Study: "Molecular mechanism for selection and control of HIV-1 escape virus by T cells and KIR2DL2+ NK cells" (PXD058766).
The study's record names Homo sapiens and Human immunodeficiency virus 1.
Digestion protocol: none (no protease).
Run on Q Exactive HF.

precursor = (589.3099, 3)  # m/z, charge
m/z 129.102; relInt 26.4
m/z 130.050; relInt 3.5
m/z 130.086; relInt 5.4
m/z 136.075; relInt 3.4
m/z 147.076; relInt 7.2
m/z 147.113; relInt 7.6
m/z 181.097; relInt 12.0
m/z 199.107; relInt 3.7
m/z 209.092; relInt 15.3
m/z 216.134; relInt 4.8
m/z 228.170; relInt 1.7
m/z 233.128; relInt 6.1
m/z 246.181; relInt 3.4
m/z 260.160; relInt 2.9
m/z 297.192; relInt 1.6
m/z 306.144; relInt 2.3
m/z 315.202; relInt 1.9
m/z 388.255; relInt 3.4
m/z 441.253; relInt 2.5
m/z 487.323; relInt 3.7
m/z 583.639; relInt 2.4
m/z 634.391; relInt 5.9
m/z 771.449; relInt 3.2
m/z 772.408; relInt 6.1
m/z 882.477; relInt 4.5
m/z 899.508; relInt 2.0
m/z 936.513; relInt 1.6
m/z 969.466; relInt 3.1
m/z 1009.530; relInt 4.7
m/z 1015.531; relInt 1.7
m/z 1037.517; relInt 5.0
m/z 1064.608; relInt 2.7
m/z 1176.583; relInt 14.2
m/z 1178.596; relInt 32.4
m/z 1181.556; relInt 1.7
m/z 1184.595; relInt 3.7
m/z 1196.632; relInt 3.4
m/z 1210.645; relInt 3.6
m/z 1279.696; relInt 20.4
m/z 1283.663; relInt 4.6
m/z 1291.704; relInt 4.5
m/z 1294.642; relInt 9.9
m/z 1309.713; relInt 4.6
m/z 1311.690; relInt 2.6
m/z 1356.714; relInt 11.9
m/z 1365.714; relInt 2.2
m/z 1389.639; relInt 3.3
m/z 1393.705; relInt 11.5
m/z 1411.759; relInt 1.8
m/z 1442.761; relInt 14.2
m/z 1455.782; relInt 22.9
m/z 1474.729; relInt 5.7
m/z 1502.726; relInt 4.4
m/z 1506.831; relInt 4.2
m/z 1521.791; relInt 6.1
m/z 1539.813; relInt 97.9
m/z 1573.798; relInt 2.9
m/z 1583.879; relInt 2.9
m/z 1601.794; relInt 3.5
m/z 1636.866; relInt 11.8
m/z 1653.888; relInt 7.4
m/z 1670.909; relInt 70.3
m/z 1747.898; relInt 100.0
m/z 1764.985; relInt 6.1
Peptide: EPPYSQKRYEEIVK
Conf.: confident, 99%
Calculated monoisotopic mass: 1764.9046 Da; Matched intensity: 36%; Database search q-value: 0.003; Observed mass: 1764.908 Da; Order not shown by the fragments: S5-Q6, R8-I12
Ion assignments:
mz,ion
129.10,y1-H2O
130.09,y1-NH3
136.08,imm. Y
147.11,y1
199.11,a2
209.09,b2-H2O
228.17,y2-H2O
246.18,y2
306.14,b3-H2O
936.51,y7
1064.61,y8
1279.70,y10
1389.64,b11-H2O
1442.76,y11
1502.73,b12-H2O
1521.79,y12-H2O
1539.81,y12
1601.79,b13-H2O
1636.87,y13